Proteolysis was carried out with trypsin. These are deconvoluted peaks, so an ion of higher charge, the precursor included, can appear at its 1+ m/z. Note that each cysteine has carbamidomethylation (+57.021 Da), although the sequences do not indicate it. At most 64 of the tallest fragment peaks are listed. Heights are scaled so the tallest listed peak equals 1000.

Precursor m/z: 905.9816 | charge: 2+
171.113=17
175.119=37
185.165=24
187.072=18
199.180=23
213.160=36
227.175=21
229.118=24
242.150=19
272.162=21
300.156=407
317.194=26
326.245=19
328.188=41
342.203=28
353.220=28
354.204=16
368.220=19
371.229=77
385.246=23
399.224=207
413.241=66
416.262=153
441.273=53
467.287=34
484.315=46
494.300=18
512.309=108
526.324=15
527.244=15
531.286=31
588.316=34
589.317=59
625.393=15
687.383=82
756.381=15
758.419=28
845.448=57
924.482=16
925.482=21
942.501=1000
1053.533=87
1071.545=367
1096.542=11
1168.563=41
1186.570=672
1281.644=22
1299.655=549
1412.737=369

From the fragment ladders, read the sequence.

The precursor sits at m/z 905.9816 with charge 2+, so the neutral mass is 1809.949 Da.

y series from the C-terminal end, starting value H2O + H+ (19.018):
y1 175.119: +156.101 = R
y3 317.194: +142.075 = possibly A + A
y4 416.262: +99.068 = V
y5 531.286: +115.024 = D
y(n) 687.383: +156.097 = perhaps R, or G + V (order unknown)
y(n) 758.419: +71.036 = A
y(n) 845.448: +87.029 = S
y(n) 942.501: +97.053 = P
y(n) 1071.545: +129.044 = E
y(n) 1186.570: +115.025 = D
y(n) 1299.655: +113.085 = L/I
y(n) 1412.737: +113.082 = L/I
What is left from the last y ion to MH+: 398.22 = residues left unassigned

In the b series, reading runs from the N-terminus and begins at a proton (1.007):
b(n) 187.072: +186.065 = perhaps W, or A + D, or E + G (order unknown)
b(n) 300.156: +113.084 = L/I
b(n) 399.224: +99.068 = V
b(n) 512.309: +113.085 = L/I
b(n) 625.393: +113.084 = L/I

Together the steps give [186.065]LVLLDEPSA[156.097]DV[142.075]R, with each open stretch written as its mass. Mass does not tell L from I, so L stands for either.

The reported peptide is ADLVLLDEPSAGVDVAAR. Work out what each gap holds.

186.065: AD, 186.064 by calculation
156.097: GV, 156.090 by calculation
142.075: AA, 142.074 by calculation
Peptide mass: 1809.947 Da (calculated).

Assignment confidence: 99%
Ion assignments: 171.113 -> int. VA, 175.119 -> y1, 185.165 -> int. LV-CO, 187.072 -> b2, 199.180 -> int. LL-CO, 213.160 -> int. LV, 227.175 -> int. LL, 229.118 -> int. DL, 242.150 -> int. VAA, 272.162 -> a3, 300.156 -> b3, 317.194 -> y3, 326.245 -> int. LVL, 328.188 -> int. DLV, 342.203 -> int. LLD, 371.229 -> a4, 399.224 -> b4, 416.262 -> y4, 441.273 -> int. DLVL, 484.315 -> a5, 494.300 -> b5-H2O, 512.309 -> b5, 527.244 -> int. PSAGVD, 531.286 -> y5, 625.393 -> b6, 687.383 -> y7, 758.419 -> y8, 845.448 -> y9, 924.482 -> y10-H2O, 925.482 -> y10-NH3, 942.501 -> y10, 1071.545 -> y11, 1168.563 -> y12-H2O, 1186.570 -> y12, 1281.644 -> y13-H2O, 1299.655 -> y13, 1412.737 -> y14